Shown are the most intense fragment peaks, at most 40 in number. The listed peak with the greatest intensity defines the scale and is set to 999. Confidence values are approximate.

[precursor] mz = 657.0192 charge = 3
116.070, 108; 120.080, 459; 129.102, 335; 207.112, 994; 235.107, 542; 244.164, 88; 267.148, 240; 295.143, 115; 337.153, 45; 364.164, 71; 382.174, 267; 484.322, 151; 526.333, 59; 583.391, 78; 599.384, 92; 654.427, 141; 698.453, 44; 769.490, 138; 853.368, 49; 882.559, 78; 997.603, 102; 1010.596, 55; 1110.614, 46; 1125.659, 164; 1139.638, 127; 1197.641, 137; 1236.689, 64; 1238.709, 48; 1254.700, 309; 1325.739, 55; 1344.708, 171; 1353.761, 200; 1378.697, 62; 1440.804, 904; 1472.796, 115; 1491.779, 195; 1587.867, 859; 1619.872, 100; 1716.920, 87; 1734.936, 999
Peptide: SFFFSVEQDIAVKNLKP
Reliability: 99%
Runners-up: -
Modified residues: none; Chemical formula: C93H141N21O26; Theoretical neutral mass: 1968.0357 Da; Mass error: +0.1 ppm; Matched intensity: 79%; Bond coverage: 12 of 16; Measured neutral mass: 1968.036 Da
Peak annotations:
116.070	y1
120.080	immonium F
207.112	a2
235.107	b2
244.164	y2
267.148	int. FF-28
295.143	int. FF
364.164	b3-18
382.174	b3
484.322	int. KNLK
599.384	y5
698.453	y6
769.490	y7
997.603	y9
1125.659	y10
1236.689	y11-18
1254.700	y11
1353.761	y12
1440.804	y13
1587.867	y14
1716.920	y15-18
1734.936	y15

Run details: The sample was taken from Bos taurus. No protease was used to prepare these peptides.